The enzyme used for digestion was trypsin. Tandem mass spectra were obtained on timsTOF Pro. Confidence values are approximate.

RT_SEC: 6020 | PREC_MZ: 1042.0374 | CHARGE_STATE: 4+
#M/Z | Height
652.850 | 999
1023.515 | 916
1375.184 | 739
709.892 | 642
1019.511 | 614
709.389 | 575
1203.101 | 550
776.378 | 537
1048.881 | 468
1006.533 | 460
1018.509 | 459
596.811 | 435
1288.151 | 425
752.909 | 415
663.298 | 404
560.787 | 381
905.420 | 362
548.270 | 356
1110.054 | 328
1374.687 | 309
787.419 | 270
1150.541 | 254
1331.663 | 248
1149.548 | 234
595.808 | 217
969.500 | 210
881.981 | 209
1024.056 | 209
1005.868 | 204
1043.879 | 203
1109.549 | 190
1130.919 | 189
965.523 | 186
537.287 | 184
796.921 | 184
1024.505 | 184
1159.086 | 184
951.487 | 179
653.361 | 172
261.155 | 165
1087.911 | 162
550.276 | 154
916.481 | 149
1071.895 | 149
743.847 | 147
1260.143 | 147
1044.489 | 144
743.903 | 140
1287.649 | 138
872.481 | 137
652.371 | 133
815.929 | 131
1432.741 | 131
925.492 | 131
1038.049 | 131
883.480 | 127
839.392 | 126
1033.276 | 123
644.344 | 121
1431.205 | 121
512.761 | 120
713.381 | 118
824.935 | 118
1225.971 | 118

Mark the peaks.
261.155 -> y2 | 548.270 -> y5 | 663.298 -> y6 | 776.378 -> y7 | 905.420 -> y8 | 1018.509 -> y9 | 1149.548 -> y10 | 1109.549 -> y19++ | 1159.086 -> y20++ | 1287.649 -> y23++ | 1374.687 -> y25++ | 1071.895 -> y30+++ | 839.392 -> b8 | 1023.515 -> b10 | 560.787 -> b11++ | 652.850 -> b13++ | 709.389 -> b14++ | 752.909 -> b15++ | 824.935 -> b17++ | 1024.056 -> b21++ | 644.344 -> b13-NH3++ | 743.903 -> b15-H2O++ | 787.419 -> b16-H2O++ | 815.929 -> b17-H2O++ | 872.481 -> b18-H2O++ | 916.481 -> b19-NH3++ | 965.523 -> b20-H2O++ | 709.892 -> b14++ M+1 | 1110.054 -> y19++ M+1 | 1375.184 -> y25++ M+1

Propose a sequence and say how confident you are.
AVDHIN(+0.98)STIAPALISSGLSVVEQEKLDNLMLELDGTENK [strong]

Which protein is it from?
Gamma-enolase (ENO2, P09104), residues 65 to 103.